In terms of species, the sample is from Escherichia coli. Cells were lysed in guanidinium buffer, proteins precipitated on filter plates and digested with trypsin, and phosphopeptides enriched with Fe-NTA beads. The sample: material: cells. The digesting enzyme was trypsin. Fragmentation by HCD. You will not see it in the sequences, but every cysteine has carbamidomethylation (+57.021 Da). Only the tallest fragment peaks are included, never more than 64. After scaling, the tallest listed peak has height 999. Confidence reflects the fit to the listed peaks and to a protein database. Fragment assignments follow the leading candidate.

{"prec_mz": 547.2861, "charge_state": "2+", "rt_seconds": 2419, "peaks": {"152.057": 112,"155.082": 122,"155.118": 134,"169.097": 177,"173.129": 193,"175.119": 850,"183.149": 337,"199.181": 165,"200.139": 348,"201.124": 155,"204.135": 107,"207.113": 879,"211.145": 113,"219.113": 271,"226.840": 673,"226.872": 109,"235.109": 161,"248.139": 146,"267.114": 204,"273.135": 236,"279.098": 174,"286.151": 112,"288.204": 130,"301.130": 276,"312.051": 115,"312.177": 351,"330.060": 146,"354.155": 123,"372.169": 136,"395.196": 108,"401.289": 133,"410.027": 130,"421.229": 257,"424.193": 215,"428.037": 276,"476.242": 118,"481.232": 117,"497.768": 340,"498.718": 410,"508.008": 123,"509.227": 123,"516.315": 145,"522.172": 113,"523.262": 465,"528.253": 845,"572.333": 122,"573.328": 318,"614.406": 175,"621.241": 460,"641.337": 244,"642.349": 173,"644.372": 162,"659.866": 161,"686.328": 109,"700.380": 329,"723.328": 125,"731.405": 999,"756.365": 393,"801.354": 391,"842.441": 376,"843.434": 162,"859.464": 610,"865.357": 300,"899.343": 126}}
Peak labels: 175.119 y1+, 288.204 y2+, 401.289 y3+, 516.315 y4+, 644.372 y5+, 731.405 y6+, 859.464 y7+, 235.109 b2+, 842.441 y7-NH3+, 421.229 y7-H2O++, 207.113 a2+
First choice: AYQSQDIIR, probability 99%
Chemical formula: C47H76N14O16; Calculated monoisotopic mass: 1092.5564 Da; Matched intensity: 28%; Source protein: Formate dehydrogenase-O iron-sulfur subunit (fdoH, P0AAJ5); Taxon: Escherichia coli; Precursor neutral mass: 1092.558 Da; Order not shown by the fragments: A1-Y2